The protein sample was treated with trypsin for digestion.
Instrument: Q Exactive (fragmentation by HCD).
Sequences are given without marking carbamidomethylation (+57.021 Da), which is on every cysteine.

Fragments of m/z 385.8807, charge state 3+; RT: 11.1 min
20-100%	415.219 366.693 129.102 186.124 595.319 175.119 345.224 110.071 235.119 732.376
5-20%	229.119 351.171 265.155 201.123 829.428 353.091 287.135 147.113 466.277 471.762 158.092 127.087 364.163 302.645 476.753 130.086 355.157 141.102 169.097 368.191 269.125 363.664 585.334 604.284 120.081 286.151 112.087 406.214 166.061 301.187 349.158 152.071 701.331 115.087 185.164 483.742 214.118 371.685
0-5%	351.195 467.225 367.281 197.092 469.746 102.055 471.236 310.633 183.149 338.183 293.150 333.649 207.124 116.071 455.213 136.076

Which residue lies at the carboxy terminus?
Lysine, i.e. K.

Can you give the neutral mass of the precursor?
The calculation (m/z − 1.00728) × 3 returns 1154.620 Da.

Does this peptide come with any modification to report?
No modifications to list.

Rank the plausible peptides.
- NVIPHEYRK: very strong, 99%

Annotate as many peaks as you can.
147.113 y1 | 466.277 y3 | 595.319 y4 | 732.376 y5 | 366.693 y5^2 | 829.428 y6 | 415.219 y6^2 | 471.762 y7^2 | 214.118 b2 | 129.102 y1-H2O | 130.086 y1-NH3 | 406.214 y6-H2O^2 | 197.092 b2-NH3 | 186.124 a2 | 207.124 PH-CO internal | 235.119 PH internal | 364.163 PHE internal | 102.055 Imm-E | 110.071 Imm-H | 112.087 Imm-R-NH3 | 136.076 Imm-Y

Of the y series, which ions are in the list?
y1, y3, y4, y5, y6 and y7.

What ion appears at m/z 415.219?
At m/z 415.219: y6^2, corresponding to the last 6 residues (PHEYRK), charge 2+.

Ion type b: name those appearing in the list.
b2.

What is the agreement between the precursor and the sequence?
The error is +0.5 ppm relative to the theoretical m/z of 385.8805.